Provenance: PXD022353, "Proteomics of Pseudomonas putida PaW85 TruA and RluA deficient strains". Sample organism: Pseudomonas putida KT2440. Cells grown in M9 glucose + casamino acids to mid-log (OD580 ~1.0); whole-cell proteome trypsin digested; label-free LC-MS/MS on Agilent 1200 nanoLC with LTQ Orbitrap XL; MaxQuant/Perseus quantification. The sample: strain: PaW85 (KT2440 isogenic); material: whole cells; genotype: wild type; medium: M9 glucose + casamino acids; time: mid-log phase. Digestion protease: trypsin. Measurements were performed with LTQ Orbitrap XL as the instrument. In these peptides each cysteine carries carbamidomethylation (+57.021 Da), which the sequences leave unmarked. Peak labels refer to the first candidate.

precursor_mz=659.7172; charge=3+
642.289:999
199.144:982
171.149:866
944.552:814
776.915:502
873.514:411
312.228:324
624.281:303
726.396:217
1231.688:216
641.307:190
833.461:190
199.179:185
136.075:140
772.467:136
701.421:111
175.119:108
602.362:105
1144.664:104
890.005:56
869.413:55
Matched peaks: imm(Y) = 136.075 | a2 = 171.149 | y1 = 175.119 | b2 = 199.144 | b3 = 312.228 | y5 = 602.362 | y14²⁺ = 726.396 | y7 = 772.467 | y15²⁺ = 776.915 | y8 = 873.514 | y17²⁺ = 890.005 | y9 = 944.552 | y11 = 1144.664 | y12 = 1231.688
Shortlist: {"VVILTGYSSIATAVEAVKR": "99%"}
Modified residues: none; Elemental formula: C89H153N23O27; Monoisotopic mass: 1976.1306 Da; Error: -0.4 ppm; Cleavages seen: 11 of 18; Source protein: Photosynthetic apparatus regulatory protein RegA (regA, Q88PG2); Protein's organism: Pseudomonas putida; Observed mass: 1976.130 Da